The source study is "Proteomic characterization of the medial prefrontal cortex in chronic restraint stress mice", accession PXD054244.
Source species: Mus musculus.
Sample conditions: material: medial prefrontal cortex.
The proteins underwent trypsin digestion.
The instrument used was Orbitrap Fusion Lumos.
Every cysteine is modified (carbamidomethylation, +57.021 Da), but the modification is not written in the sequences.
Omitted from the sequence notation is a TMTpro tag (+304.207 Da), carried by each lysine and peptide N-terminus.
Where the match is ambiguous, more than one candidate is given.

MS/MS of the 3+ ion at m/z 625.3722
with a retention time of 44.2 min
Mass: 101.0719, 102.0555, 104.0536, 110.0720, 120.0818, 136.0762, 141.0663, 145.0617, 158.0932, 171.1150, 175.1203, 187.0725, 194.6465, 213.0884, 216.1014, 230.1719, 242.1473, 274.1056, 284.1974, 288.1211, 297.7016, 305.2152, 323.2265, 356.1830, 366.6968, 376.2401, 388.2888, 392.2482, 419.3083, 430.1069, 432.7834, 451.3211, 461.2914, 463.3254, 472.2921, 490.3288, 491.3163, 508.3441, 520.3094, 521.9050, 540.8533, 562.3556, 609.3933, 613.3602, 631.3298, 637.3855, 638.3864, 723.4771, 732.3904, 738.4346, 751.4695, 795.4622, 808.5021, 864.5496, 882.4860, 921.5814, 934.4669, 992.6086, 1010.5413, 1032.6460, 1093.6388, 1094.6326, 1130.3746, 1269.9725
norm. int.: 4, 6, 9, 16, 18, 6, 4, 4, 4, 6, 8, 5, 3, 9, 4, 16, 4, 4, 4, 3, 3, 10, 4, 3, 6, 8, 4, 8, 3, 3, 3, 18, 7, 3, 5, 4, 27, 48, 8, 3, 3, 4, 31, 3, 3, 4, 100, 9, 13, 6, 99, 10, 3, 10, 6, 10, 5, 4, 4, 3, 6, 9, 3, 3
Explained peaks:
  102.0555 imm(E)
  120.0818 imm(F)
  145.0617 internal-SG
  171.1150 internal-LG
  187.0725 internal-GE
  274.1056 internal-SGE
  284.1974 internal-ILG
  288.1211 internal-GET
  305.2152 cleaved tag
  392.2482 b1
  451.3211 y1
  463.3254 a2
  490.3288 y2-H2O
  491.3163 b2
  508.3441 y2
  609.3933 y3
  638.3864 b3
  723.4771 a4
  738.4346 y4
  751.4695 b4
  795.4622 y5
  864.5496 b5
  882.4860 y6
  921.5814 b6
  992.6086 b7
  1010.5413 y8
Peptide: SVFILGASGETGK (prob. 0.99)
Formula: C72[13C]14H142N16[15N]4O25
Calculated mass: 1873.0806 Da
Share of listed intensity explained: 69%
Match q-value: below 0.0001
Protein: Protein HTATIP2 (Htatip2, Q9Z2G9)
Protein positions: 20-32
Taxon: Mus musculus
Measured neutral mass: 1873.095 Da
Residues whose order the peaks leave open: none